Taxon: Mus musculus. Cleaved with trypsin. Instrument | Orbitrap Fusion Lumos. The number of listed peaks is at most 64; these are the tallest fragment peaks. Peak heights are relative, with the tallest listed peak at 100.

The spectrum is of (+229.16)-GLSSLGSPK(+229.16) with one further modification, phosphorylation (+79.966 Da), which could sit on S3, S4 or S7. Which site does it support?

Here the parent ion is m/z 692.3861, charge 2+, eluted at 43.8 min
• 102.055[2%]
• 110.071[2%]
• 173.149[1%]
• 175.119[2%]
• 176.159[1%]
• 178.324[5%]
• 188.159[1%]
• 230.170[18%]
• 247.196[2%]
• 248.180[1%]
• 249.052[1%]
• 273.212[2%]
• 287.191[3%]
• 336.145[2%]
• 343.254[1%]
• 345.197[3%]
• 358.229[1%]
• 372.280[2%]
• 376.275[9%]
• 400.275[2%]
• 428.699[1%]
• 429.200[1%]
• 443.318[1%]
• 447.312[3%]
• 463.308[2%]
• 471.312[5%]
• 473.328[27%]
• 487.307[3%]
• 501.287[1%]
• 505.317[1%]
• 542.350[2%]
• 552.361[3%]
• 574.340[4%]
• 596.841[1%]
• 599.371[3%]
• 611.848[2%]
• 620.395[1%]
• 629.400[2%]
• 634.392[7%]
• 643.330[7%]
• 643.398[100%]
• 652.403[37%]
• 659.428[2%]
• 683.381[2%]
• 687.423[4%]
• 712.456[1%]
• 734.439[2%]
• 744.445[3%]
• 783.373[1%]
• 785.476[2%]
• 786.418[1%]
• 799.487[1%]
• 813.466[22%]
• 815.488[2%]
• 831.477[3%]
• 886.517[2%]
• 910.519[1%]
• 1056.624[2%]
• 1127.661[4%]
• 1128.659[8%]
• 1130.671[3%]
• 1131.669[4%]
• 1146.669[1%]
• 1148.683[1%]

The modified residue is S7: (+229.16)-GLSSLGS(+79.97)PK(+229.16). Fits S7, not S4: b4 at 574.340, b5 at 687.423 and b6 at 744.445. Evidence: b3 at 487.307, b4 at 574.340 and b5 at 687.423. Fits S7. Does not fit S3.

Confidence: 0.99
Matched peaks: 643.398 = parent-H3PO4++; 473.328 = y2; 813.466 = b7-H3PO4; 230.170 = intact tag; 376.275 = y1; 574.340 = b4; 687.423 = b5; 599.371 = y4-H3PO4; 487.307 = b3; 287.191 = b1; 744.445 = b6; 400.275 = b2; 683.381 = parent-H2O++; 372.280 = a2; 542.350 = y3-H3PO4; 886.517 = y7-H3PO4; 659.428 = a5; 712.456 = y5-H3PO4; 799.487 = y6-H3PO4; 910.519 = b8-H3PO4